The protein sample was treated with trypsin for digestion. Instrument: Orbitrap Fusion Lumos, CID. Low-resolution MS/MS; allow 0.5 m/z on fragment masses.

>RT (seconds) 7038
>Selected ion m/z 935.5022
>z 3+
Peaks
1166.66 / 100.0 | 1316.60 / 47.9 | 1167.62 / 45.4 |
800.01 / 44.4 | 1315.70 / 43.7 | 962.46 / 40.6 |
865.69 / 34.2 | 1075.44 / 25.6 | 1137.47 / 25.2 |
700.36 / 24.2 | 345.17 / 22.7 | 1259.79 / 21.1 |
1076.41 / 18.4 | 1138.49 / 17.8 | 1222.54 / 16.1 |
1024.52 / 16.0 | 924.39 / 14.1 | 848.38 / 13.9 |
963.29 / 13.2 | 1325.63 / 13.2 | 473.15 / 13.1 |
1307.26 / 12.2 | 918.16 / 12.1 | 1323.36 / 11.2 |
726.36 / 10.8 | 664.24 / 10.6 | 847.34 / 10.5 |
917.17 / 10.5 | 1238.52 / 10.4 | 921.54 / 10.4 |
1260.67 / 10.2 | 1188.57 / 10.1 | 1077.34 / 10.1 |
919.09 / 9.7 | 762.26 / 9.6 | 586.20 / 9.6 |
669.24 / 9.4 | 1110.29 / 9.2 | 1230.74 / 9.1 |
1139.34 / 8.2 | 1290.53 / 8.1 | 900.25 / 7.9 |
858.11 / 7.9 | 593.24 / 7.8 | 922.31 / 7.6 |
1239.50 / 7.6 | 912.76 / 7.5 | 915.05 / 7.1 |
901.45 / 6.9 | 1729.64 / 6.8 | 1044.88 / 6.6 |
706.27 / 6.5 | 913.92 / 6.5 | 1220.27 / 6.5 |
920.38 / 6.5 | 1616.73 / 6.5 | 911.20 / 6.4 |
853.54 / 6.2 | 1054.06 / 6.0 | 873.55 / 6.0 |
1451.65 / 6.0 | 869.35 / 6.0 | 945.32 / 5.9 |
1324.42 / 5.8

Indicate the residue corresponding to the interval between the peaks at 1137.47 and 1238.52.
The separation is 101.05, consistent with threonine (T) at residue mass 101.05.

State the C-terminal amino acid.
R, arginine.

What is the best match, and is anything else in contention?
LPPLTAASC(cam)IITSGSFILDFNIQGIR
How sure: 99%

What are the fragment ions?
{"1166.66": "b22^2", "800.01": "b16-H2O^2", "1315.70": "b25^2", "962.46": "y8", "865.69": "b17^2", "1075.44": "y9", "1137.47": "b11", "700.36": "y6", "345.17": "y3", "1076.41": "y9+i", "1138.49": "b11+i", "1024.52": "b10", "963.29": "y8+i", "1325.63": "b13", "473.15": "y4", "726.36": "b15-H2O^2", "664.24": "b7", "847.34": "y7", "1238.52": "b12", "1188.57": "y10", "586.20": "y5", "1110.29": "b21^2", "1230.74": "b23^2", "593.24": "b6", "1239.50": "b12+i", "1616.73": "b16", "1451.65": "b15-H2O", "945.32": "y8-NH3"}